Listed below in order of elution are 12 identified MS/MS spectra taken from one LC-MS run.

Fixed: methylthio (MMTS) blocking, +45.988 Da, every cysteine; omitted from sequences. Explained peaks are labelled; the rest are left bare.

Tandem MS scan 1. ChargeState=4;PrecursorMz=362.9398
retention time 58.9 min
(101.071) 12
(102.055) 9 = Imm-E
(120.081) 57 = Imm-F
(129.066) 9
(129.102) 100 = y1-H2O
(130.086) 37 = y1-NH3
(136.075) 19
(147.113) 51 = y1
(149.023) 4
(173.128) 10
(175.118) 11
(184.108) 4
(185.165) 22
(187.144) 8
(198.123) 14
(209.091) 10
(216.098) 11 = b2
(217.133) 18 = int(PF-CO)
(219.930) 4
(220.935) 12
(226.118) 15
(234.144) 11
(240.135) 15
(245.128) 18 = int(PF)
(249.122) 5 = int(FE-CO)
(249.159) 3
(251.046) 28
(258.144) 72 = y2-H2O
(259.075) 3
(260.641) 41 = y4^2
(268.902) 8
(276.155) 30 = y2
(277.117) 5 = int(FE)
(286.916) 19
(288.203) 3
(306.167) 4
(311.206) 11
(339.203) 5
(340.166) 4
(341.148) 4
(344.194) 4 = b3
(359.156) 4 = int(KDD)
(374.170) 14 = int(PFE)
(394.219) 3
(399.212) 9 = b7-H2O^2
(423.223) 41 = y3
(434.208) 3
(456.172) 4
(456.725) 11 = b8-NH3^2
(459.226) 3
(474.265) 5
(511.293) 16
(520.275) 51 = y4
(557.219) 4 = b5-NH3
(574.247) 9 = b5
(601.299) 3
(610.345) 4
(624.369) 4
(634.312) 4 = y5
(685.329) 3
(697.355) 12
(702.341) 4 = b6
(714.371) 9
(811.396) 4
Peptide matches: {"TNKDDKLNPFEK": "99%"}
From protein: Citrate/oxoglutarate carrier protein (YHM2, Q04013)

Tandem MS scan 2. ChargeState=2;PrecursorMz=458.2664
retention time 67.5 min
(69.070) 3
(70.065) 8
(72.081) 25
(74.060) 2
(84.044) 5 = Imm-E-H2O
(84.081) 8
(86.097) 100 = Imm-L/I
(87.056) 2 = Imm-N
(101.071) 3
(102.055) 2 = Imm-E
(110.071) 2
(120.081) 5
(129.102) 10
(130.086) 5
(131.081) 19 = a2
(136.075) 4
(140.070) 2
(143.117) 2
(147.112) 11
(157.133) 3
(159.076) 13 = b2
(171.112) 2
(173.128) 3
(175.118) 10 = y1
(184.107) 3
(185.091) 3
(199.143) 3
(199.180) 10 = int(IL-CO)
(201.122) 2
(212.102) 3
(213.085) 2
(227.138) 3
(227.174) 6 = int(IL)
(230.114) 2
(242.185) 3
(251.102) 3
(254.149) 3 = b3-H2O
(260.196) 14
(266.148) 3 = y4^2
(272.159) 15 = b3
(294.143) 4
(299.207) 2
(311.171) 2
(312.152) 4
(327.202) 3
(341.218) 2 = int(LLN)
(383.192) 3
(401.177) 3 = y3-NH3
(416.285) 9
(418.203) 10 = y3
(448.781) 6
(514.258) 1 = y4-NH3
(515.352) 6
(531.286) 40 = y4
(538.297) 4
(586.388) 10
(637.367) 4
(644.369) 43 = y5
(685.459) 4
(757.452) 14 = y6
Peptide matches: {"SAILLNER": "99%"}
From protein: Membrane-bound O-acyltransferase GUP1 (GUP1, P53154)

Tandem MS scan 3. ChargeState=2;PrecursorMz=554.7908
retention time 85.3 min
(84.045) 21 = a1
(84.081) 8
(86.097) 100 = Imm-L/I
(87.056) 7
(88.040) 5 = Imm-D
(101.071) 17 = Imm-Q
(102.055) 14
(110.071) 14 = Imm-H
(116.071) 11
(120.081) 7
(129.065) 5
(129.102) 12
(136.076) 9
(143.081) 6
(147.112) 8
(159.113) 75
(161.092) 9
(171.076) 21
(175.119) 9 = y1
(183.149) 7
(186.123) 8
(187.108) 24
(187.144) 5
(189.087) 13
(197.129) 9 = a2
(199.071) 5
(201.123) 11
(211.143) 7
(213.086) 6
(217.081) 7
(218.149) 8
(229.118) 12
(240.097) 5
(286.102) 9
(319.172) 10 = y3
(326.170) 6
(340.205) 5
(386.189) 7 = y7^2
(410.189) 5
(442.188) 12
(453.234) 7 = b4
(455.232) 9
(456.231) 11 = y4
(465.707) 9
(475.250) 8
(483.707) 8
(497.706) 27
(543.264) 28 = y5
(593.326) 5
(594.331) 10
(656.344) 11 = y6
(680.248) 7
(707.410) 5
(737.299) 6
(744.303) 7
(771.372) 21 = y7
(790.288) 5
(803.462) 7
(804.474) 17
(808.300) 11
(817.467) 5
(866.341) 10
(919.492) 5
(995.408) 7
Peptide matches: {"[-17.0265]-QIIDISHGSR": "99%"}
From protein: ERAD-associated E3 ubiquitin-protein ligase DOA10 (SSM4, P40318)

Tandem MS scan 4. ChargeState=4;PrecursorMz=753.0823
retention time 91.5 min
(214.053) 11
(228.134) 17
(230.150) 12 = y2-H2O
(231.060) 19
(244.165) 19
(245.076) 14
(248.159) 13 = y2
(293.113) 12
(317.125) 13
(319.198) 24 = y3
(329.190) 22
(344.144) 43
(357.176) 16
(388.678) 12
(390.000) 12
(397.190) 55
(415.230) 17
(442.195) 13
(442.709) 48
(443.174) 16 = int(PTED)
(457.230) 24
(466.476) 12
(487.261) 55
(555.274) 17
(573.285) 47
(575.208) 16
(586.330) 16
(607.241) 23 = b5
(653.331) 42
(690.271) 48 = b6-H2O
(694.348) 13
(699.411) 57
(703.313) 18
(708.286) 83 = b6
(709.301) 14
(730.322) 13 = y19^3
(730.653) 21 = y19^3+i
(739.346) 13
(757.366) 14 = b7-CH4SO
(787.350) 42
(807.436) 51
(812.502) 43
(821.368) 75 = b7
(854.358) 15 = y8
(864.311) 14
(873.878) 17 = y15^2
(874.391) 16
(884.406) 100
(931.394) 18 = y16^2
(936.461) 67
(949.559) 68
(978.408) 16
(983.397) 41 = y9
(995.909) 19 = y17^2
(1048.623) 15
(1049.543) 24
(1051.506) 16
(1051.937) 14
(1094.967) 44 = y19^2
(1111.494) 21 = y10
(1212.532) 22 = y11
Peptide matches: {"TM[+15.9949]KDDTIPTEDYEEITKESEM[+15.9949]GDATK": "90%"}
From protein: Uridine permease (FUI1, P38196)

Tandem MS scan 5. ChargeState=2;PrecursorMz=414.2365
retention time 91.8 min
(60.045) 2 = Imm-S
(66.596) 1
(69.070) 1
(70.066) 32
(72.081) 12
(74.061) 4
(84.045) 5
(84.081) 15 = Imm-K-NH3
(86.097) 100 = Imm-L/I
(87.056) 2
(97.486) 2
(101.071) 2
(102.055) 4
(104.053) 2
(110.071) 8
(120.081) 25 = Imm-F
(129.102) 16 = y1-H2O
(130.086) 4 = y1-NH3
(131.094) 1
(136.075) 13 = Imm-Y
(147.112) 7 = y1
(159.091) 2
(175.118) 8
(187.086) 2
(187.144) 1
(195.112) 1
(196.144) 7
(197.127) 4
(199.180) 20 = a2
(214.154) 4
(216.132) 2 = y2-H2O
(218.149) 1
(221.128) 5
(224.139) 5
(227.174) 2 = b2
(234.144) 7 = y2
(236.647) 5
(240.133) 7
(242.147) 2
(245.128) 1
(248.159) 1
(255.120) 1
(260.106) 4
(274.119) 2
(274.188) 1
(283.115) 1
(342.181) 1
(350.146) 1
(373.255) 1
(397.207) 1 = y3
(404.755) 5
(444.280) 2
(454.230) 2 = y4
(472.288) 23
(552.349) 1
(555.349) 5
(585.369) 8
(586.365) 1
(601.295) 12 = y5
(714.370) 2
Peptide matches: {"LLFGYSK": "99%"}
From protein: Glycerol-3-phosphate O-acyltransferase 2 (GPT2, P36148)

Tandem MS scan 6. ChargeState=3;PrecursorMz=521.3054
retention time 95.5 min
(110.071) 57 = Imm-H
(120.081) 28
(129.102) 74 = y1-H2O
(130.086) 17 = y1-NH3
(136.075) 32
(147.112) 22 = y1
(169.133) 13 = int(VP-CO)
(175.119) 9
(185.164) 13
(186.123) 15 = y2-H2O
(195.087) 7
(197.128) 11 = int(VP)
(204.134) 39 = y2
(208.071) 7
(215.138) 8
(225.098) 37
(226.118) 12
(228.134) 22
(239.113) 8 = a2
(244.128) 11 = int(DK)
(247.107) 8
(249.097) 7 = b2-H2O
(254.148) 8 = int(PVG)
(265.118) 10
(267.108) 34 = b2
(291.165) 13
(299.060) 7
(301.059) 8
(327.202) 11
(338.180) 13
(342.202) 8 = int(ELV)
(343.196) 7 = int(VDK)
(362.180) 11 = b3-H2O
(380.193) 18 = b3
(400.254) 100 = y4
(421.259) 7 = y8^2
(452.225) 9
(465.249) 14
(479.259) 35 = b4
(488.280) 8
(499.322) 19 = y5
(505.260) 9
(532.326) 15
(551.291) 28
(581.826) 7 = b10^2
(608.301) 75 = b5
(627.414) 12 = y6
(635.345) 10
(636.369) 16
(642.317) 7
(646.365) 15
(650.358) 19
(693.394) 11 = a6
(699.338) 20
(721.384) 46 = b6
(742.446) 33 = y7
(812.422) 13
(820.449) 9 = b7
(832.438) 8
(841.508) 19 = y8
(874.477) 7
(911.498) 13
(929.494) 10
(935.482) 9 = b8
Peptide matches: {"HELVEIVDKVPVGK": "99%"}
From protein: Bud site selection protein 4 (BUD4, P47136)

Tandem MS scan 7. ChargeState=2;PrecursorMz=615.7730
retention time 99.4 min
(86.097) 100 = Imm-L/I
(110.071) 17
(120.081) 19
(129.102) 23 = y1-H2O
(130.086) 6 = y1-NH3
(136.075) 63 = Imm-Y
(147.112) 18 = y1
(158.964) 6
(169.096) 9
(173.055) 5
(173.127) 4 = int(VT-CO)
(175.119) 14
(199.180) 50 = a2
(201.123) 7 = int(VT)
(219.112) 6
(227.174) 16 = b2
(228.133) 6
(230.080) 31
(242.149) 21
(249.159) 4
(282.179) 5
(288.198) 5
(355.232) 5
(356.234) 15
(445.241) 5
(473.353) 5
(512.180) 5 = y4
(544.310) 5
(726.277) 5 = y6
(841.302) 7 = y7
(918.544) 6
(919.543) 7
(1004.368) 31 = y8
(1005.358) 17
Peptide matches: {"LLYDDVTCDK": "99%"}
From protein: Mediator of RNA polymerase II transcription subunit 16 (SIN4, P32259)

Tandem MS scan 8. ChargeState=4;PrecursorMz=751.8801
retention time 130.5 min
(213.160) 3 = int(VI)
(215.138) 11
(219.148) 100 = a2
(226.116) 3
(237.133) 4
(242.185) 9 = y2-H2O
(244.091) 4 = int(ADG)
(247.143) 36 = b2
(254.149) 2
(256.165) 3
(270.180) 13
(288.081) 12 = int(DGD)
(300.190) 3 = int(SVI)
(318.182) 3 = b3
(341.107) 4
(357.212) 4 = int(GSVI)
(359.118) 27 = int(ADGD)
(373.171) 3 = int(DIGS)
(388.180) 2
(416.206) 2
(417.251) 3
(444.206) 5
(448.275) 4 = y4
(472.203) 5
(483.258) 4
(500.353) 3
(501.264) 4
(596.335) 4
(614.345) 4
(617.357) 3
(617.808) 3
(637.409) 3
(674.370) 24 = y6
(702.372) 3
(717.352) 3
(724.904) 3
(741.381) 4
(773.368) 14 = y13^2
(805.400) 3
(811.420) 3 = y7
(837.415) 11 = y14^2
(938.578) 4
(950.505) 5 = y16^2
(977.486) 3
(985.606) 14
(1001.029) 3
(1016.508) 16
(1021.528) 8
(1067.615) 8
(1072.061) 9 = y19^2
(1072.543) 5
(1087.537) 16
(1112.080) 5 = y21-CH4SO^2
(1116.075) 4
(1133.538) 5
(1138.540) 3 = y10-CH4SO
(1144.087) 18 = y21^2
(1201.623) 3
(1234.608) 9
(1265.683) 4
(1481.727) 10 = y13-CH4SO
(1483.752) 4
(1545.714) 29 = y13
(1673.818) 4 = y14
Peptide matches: {"FVADGDIGSGSVIIKPFVDM[+15.9949]EHPETSIK": "90%"}
From protein: Proliferating cell nuclear antigen (POL30, P15873)

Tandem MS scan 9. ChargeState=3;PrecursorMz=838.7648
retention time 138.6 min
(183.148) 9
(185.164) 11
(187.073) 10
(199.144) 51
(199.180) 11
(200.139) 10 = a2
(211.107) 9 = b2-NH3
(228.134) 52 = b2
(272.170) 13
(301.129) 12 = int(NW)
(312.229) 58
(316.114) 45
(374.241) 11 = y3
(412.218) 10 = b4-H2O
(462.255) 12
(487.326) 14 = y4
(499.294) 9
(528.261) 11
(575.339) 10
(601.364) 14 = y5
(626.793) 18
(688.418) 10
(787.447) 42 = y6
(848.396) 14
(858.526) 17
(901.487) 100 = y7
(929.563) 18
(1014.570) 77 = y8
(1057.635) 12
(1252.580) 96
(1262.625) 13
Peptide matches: {"INTTKPASTDEDNLLNWNLNLK": "90%"}
From protein: Vacuolar membrane protein PEP3 (PEP3, P27801)

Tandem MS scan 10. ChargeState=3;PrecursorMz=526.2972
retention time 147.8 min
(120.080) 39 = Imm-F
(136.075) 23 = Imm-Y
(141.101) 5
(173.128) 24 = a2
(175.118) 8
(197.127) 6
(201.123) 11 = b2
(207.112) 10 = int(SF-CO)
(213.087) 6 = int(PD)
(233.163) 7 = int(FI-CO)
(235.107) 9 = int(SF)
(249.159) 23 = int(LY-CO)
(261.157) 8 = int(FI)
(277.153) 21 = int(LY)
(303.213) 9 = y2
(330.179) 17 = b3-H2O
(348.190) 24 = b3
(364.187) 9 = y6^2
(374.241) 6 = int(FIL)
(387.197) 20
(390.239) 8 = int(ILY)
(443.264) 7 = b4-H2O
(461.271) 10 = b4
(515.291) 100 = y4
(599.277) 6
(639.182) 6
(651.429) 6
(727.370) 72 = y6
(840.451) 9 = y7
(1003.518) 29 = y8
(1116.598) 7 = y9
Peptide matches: {"ISFILYLPDPDRK": "99%"}
From protein: Prolyl 3,4-dihydroxylase TPA1 (TPA1, P40032)

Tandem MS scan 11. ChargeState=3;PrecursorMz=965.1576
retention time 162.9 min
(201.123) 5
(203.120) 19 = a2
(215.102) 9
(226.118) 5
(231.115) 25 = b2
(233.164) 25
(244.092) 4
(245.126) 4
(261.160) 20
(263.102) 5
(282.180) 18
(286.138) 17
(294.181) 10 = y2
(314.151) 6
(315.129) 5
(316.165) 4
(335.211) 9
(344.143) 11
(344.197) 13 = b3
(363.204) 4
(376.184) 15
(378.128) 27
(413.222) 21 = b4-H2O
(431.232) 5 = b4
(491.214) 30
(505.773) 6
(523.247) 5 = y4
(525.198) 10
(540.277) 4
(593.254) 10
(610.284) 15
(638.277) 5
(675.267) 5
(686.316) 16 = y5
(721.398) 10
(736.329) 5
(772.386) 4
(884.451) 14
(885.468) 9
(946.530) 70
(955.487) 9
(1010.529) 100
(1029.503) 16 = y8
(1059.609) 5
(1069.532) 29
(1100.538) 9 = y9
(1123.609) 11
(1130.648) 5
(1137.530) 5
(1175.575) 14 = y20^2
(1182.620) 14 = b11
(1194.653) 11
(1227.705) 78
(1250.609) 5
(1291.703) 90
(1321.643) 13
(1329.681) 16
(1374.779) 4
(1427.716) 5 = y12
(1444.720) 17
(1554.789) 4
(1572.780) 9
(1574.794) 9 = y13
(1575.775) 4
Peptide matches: {"VMLSIPQVAENHFVDIAPFVYNDFK": "99%"}
From protein: U3 small nucleolar RNA-associated protein 20 (UTP20, P35194)
Further peaks fit a co-eluting peptide: FLDDFPAIPM[+15.9949]ILTYTR/2 at m/z 965.00, with b2 261.160, b3 376.184, b4 491.214, y4 540.277, b5 638.277, y8 1010.529, y9 1123.609, y10 1194.653, y11 1291.703

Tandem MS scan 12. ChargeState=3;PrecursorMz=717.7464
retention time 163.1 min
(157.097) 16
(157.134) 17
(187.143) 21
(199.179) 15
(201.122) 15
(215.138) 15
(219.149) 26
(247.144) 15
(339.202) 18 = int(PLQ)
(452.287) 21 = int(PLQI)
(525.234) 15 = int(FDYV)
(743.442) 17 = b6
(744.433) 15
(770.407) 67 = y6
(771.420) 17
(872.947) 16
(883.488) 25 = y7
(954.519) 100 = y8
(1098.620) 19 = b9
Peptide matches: {"KYPLQILQNVAIFDYVVK": "90%"}
From protein: Steryl acetyl hydrolase 1 (SAY1, P53324)

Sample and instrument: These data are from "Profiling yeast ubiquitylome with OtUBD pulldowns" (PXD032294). Sample origin: Saccharomyces cerevisiae. Protease: trypsin. Mass spectrometer used: Q Exactive.